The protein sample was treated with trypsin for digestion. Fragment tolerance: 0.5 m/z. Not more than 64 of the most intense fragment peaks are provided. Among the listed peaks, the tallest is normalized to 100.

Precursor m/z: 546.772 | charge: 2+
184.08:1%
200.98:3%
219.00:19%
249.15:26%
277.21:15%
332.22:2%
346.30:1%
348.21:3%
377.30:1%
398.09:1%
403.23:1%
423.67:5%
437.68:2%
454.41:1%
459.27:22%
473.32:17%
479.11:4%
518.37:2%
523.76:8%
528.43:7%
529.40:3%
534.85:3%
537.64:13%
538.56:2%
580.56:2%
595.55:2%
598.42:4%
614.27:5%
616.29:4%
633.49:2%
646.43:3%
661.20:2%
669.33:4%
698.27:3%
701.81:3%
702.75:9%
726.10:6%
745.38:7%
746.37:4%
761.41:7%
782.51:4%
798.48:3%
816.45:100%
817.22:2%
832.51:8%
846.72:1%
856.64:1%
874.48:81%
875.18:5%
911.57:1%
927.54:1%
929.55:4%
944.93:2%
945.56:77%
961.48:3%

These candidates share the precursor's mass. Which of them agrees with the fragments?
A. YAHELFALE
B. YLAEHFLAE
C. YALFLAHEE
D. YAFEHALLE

YLAEHFLAE, labeled B.

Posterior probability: 0.99
What each peak is: 816.45: y7; 874.48: b7; 945.56: b8; 249.15: a2; 459.27: b4-H2O; 219.00: y2; 473.32: b8++; 277.21: b2; 537.64: prec-H2O++; 745.38: y6; 761.41: b6; 614.27: b5; 598.42: y5-H2O; 616.29: y5; 929.55: y8; 746.37: y6 isotope; 798.48: y7-H2O; 348.21: b3; 332.22: y3; 927.54: b8-H2O